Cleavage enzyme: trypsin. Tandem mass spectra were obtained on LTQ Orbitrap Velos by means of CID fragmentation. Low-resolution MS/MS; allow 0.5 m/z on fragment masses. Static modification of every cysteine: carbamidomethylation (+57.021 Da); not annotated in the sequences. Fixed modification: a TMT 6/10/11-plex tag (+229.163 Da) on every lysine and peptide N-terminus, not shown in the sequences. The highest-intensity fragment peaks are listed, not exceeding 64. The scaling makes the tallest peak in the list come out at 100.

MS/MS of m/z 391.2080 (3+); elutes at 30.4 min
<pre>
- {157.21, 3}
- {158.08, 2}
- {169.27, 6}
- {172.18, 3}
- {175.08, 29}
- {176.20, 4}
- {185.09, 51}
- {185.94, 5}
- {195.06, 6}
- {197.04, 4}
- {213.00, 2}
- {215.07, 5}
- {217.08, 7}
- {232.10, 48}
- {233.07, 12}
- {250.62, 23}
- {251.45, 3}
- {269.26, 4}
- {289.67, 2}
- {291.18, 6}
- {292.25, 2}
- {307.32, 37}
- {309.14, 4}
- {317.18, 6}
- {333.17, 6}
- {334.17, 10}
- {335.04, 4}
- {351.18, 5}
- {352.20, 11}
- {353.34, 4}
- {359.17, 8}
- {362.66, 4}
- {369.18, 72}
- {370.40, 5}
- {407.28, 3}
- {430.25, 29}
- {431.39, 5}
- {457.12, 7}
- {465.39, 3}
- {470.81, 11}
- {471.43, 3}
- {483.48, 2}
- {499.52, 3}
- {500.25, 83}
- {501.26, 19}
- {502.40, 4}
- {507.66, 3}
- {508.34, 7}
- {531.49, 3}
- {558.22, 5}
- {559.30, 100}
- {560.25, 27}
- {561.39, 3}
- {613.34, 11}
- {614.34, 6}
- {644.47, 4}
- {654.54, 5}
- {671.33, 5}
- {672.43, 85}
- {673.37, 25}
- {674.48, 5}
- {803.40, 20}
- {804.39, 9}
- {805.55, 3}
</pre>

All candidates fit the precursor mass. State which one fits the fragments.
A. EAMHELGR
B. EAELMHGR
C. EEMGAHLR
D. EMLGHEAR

EAELMHGR, choice B. Matches among the b and y ions: 8 for A, 16 for B, 5 for C and 4 for D.

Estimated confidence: very high
Interpreted peaks:
175.08 y1
185.09 y3^2+
215.07 y2-NH3
232.10 y2
250.62 y4^2+
307.32 y5^2+
351.18 y3-H2O
352.20 y3-NH3
359.17 b1
369.18 y3
407.28 y7^2+
430.25 b2
431.39 b2 isotope
470.81 b6^2+
500.25 y4
501.26 y4 isotope
559.30 b3
560.25 b3 isotope
613.34 y5
614.34 y5 isotope
672.43 b4
673.37 b4 isotope
803.40 b5
804.39 b5 isotope